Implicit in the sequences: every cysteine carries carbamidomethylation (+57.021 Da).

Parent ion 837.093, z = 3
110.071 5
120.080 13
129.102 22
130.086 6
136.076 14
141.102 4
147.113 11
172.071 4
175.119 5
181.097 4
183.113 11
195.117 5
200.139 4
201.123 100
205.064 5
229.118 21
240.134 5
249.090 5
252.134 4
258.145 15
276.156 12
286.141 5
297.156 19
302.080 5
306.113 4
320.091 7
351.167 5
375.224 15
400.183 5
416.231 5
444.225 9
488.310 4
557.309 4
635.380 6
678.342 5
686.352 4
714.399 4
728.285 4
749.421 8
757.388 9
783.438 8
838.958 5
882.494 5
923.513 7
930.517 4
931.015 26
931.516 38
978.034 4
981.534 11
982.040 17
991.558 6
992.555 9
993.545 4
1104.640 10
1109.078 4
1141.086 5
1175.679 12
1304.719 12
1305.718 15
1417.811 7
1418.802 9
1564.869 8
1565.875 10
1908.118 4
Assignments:
120.08: imm(F)
129.10: y1-18
130.09: y1-17
147.11: y1
201.12: a2
205.06: internal GM[Oxidation]
229.12: b2
249.09: internal M[Oxidation]T
258.15: y2-18
276.16: y2
286.14: internal LN[Deamidated]G
297.16: internal PAQ
306.11: internal GM[Oxidation]T
320.09: internal N[Deamidated]GM[Oxidation]
375.22: y3
444.23: internal PAQF
488.31: y4
557.31: internal PAQFL
635.38: y5
686.35: internal PAQFLE
728.29: b7-18
749.42: y6
882.49: y15^2
931.02: y16^2
931.52: y16^2 iso1
981.53: y17^2
982.04: y17^2 iso1
991.56: y8
1104.64: y9
1109.08: y20-64^2
1141.09: y20^2
1175.68: y10
1304.72: y11
1305.72: y11 iso1
1417.81: y12
1418.80: y12 iso1
1564.87: y13
1565.88: y13 iso1
Call: DLN[Deamidated]GM[Oxidation]TPAQFLEALNKNFIVEK, 65%

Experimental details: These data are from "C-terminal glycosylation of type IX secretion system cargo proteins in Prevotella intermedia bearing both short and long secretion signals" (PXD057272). The sample was prepared from Prevotella intermedia ATCC 25611 = DSM 20706. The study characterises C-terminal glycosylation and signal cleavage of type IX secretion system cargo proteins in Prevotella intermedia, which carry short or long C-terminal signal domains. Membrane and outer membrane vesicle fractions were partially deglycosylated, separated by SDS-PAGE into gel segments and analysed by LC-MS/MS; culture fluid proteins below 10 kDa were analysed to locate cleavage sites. Conditions of this sample: strain: ATCC 25611; medium: brain-heart infusion and tryptic soy broth with hemin, vitamin K and cysteine; time: 24 h growth. The digesting enzyme was trypsin. Acquisition was done on Orbitrap Fusion Lumos.